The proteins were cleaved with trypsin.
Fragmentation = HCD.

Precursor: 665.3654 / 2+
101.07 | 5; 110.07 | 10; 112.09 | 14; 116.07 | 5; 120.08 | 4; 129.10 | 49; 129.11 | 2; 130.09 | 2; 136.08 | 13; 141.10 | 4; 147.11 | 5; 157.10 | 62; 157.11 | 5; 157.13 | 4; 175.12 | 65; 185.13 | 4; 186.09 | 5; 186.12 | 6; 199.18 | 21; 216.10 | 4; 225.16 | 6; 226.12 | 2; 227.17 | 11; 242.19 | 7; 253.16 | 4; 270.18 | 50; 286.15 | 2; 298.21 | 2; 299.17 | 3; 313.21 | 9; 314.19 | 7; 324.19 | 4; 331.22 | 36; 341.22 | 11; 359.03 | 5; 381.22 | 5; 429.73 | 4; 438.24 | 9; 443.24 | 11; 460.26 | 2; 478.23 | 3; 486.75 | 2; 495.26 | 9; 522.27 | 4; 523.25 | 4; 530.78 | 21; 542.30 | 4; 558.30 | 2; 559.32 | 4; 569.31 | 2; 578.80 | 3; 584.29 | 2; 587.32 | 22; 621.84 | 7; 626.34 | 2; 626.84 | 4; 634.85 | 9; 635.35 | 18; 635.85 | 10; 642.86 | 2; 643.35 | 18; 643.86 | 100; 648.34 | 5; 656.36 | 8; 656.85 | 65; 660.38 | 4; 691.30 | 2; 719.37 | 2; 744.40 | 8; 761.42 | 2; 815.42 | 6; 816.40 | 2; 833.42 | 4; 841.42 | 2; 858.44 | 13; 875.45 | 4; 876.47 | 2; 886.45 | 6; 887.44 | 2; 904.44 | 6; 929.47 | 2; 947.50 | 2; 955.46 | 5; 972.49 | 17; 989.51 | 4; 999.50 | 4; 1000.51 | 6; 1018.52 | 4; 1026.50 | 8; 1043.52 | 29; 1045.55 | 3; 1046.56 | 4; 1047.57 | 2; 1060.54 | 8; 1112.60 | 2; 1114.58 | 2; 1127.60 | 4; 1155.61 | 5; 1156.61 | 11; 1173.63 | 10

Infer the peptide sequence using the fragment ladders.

The precursor is at m/z 665.3654, its charge is 2+, and its neutral mass is 1328.716 Da.

y series, C-terminal end first, starting from the mass of water plus a proton (19.018):
y1 175.12: +156.10 = R
y2 331.22: +156.10 = R
y3 460.26: +129.04 = E
y4 559.32: +99.06 = V
y5 660.38: +101.06 = T
y6 761.42: +101.04 = T
y8 989.51: +228.09 = a gap, perhaps M + P, or N + N
y9 1060.54: +71.03 = A
y10 1173.63: +113.09 = L/I
Whole peptide (MH+) minus the last y ion: 156.09 = a gap, perhaps R, or G + V

The b ions, taken from the N-terminus, build up from a proton (1.007):
b ion 157.10: +156.09 = a gap, perhaps R, or G + V
b ion 270.18: +113.08 = L/I
b ion 341.22: +71.04 = A
b ion 569.31: +228.09 = a gap, perhaps M + P, or N + N
b ion 999.50: +430.19 = a gap, not read here
b ion 1155.61: +156.11 = R
From the final b ion to the whole peptide (MH+ minus water): 156.10 = R

Putting the steps together: [156.09]LA[228.09]TTVERR. This is not a full sequence. Read L as L or I.

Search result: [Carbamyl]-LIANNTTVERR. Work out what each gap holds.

156.09 = [Carbamyl]-L (calculated 156.090)
228.09 = NN (calculated 228.086)
Whole peptide: calculated 1328.716 Da, measured 1328.716.

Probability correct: 99%
What each peak is: 112.09 imm. R-NH3, 129.10 a1, 129.11 imm. R, 157.10 b1, 157.11 y1-H2O, 157.13 internal IA-CO, 175.12 y1, 185.13 internal IA, 186.09 internal AN, 216.10 internal NT, 242.19 a2, 270.18 b2, 286.15 internal ER, 299.17 internal IAN, 313.21 y2-H2O, 314.19 y2-NH3, 331.22 y2, 341.22 b3, 381.22 y6^2, 429.73 y7-NH3^2, 438.24 y7^2, 443.24 y3-NH3, 460.26 y3, 486.75 y8-NH3^2, 495.26 y8^2, 522.27 y9-NH3^2, 530.78 y9^2, 542.30 y4-NH3, 559.32 y4, 569.31 b5, 578.80 y10-NH3^2, 587.32 y10^2, 643.35 y5-NH3, 656.36 parent-H2O^2, 656.85 parent-NH3^2, 660.38 y5, 744.40 y6-NH3, 761.42 y6, 858.44 y7-NH3, 972.49 y8-NH3, 989.51 y8, 999.50 b9, 1043.52 y9-NH3, 1060.54 y9, 1155.61 b10, 1156.61 y10-NH3, 1173.63 y10